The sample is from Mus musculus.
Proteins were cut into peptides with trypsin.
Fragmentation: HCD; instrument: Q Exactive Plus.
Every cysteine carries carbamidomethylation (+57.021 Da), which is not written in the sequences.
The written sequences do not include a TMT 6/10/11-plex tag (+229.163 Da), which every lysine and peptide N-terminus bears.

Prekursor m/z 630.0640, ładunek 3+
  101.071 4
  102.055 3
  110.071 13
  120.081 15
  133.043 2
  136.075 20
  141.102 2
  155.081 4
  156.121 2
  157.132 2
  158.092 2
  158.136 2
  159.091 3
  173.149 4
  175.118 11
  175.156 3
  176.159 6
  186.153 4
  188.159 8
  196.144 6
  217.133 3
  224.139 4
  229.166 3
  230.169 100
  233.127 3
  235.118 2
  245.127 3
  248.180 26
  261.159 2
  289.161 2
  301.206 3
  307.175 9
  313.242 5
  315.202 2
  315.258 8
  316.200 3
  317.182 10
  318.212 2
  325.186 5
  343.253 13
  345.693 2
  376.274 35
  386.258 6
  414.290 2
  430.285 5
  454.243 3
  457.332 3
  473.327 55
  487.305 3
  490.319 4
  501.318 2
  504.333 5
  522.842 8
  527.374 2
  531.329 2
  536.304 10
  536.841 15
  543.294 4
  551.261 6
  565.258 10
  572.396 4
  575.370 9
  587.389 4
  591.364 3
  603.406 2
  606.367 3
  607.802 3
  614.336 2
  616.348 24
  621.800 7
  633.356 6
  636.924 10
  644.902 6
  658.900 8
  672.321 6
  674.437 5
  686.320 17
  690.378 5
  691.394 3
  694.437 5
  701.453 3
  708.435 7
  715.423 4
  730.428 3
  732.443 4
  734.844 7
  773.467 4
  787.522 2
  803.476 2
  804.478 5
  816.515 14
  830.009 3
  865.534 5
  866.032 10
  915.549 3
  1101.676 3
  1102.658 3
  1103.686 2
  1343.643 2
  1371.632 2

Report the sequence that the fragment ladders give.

The precursor has m/z 630.0640 and charge 3+, which gives a neutral mass of 1887.170 Da.

We read the y series from the C-terminus, starting from water plus a proton (19.018):
y1 376.274: +357.256 = K(+229.16)
y2 473.327: +97.053 = P
y3 572.396: +99.069 = V
y5 816.515: +244.119 = a gap that may be F + P, or L/I + M (this step gives no order)
MH+ minus the last y ion: 1071.66 = residues not identified by this step

From a start of one proton (1.007), the b ions read from the N-terminal end:
b1 343.253: +342.246 = L/I with the terminal +229.16
b2 430.285: +87.032 = S
b3 501.318: +71.033 = A
b4 616.348: +115.030 = D
b5 715.423: +99.075 = V

From b 715.423, y 816.515 and the neutral mass: 357.25 = K(+229.16)

Combined: LSADVK(244.119 Da)VPK. These steps give only the mass of each gap. I and L are not distinguished.

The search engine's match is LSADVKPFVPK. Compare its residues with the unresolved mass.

244.119: PF, 244.121 by calculation
Its calculated mass is 1887.180 Da, and the precursor gives 1887.170.

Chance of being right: 0.99
Fragment matches:
376.274: y1
473.327: y2
572.396: y3
816.515: y5
587.389: y6^2+
636.924: y7^2+
694.437: y8^2+
773.467: y10^2+
343.253: b1
430.285: b2
501.318: b3
616.348: b4
715.423: b5
536.841: b6^2+
658.900: b8^2+
708.435: b9^2+
701.453: y4-18
315.258: a1
120.081: imm. F
230.169: whole tag